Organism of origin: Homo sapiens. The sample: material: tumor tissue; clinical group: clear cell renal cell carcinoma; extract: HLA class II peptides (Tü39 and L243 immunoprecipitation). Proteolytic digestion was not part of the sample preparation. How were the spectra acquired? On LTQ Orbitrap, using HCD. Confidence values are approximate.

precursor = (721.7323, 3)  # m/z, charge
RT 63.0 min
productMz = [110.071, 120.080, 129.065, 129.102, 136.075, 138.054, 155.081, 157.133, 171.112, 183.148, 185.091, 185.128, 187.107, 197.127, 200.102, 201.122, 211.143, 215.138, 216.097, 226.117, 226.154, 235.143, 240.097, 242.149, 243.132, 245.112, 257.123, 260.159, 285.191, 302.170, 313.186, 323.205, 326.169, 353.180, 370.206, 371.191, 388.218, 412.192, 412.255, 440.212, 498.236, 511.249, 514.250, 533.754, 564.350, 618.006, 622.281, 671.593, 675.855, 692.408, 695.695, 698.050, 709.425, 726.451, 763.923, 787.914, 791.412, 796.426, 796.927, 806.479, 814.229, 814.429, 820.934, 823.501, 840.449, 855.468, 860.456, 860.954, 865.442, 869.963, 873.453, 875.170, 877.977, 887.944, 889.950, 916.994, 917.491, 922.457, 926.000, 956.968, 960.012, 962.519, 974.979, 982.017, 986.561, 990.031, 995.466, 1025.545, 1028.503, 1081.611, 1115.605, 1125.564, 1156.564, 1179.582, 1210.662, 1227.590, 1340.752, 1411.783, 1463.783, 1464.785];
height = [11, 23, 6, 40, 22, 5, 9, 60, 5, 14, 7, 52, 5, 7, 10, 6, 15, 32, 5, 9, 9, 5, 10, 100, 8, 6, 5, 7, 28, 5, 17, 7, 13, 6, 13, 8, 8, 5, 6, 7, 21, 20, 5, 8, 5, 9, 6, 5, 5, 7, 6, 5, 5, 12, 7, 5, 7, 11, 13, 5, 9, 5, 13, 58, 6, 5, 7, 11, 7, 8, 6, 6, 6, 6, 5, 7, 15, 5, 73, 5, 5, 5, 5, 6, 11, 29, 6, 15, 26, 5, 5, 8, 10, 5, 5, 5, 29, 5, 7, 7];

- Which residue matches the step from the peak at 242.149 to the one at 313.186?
  A residue mass of 71.037, that of alanine (A), matches the observed gap of 71.037.

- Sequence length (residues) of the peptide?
  Length: 20 residues.

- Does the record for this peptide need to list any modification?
  None to report.

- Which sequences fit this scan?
  LAGAPLDNAPKEYPPKIQQL [high]

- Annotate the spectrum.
  b3 = 242.15, y16^2 = 926.00, a2 = 157.13, y7 = 823.50, b2 = 185.13, y18^2 = 990.03, y11 = 1340.75, a4 = 285.19, immonium Y = 136.08, int PLDNA = 511.25, b4 = 313.19, int PL = 211.14, y16-17^2 = 917.49, y19^2 = 1025.55, int PL-28 = 183.15, int PLD = 326.17, y14^2 = 820.93, y3-18 = 370.21, y6 = 726.45, y8 = 986.56, int AGA = 200.10, int GAP = 226.12, int PK = 226.15, y2-17 = 243.13, y3 = 388.22, y3-17 = 371.19, int PPKIQQ = 692.41, int PLDN = 440.21, y16-18^2 = 916.99, y2 = 260.16, int PPK = 323.21, y7^2 = 412.26, int AG = 129.07, int QQ = 257.12, y7-17 = 806.48, y9 = 1115.61, y12 = 1411.78, y6-17 = 709.43, int PPKIQ = 564.35

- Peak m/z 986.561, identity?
  Identity of m/z 986.561: y8 - the last 8 residues (YPPKIQQL), charge 1+.